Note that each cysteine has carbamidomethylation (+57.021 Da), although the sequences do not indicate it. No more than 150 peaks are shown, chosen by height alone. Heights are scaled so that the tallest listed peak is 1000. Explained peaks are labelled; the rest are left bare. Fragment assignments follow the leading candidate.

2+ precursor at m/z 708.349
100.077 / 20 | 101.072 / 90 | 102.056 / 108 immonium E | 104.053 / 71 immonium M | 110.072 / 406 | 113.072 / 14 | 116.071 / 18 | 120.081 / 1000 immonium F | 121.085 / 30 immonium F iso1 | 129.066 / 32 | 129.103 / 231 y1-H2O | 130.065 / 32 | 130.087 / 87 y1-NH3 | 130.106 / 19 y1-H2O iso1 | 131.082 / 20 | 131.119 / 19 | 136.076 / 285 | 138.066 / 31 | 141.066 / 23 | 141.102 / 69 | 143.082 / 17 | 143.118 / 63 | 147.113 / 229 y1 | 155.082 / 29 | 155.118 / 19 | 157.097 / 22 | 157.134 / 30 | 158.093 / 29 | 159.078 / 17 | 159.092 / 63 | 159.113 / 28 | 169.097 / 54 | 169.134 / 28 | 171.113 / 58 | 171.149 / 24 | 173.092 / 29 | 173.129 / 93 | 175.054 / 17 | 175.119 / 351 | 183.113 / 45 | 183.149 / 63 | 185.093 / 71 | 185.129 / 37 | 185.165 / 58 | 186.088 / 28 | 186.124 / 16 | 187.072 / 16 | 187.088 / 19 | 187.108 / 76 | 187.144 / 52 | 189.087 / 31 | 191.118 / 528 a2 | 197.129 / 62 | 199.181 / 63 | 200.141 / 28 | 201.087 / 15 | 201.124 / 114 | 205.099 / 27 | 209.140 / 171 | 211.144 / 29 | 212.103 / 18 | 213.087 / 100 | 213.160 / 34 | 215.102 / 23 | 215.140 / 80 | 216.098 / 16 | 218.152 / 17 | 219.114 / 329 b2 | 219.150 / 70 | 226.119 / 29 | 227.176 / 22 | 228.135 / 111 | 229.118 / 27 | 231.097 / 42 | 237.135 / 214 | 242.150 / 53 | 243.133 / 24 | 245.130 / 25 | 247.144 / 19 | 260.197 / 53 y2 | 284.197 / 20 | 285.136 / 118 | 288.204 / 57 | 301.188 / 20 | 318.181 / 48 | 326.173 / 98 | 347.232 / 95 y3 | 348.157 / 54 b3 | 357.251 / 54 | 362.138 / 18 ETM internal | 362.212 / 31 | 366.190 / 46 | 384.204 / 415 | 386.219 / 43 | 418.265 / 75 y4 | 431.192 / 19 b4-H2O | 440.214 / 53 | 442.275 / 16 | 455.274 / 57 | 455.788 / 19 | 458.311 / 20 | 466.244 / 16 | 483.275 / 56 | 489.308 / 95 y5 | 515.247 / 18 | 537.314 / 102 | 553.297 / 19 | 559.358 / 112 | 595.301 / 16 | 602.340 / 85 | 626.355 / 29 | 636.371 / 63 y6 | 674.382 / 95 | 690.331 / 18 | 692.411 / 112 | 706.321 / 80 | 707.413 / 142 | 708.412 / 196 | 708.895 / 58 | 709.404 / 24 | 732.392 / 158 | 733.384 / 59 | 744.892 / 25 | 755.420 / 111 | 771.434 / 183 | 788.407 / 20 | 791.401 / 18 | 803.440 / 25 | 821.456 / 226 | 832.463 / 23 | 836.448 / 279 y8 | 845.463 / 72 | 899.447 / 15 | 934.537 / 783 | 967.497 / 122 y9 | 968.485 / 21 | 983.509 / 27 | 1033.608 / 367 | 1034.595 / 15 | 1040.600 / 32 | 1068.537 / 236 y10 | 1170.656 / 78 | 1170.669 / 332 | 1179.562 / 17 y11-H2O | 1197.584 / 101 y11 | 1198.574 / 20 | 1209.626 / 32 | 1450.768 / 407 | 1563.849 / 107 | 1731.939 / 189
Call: AFETMEAFAASLK
Estimated confidence: 0.99
Runners-up: none found
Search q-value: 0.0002
Residues whose order the peaks leave open: A1-F2, E6-A7

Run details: The analysed material came from Trypanosoma brucei. Sample details: material: cells; time: bloodstream form. Digest: trypsin. For these measurements the instrument was Q Exactive. The software merged each recognised isotope cluster into one peak at charge 1.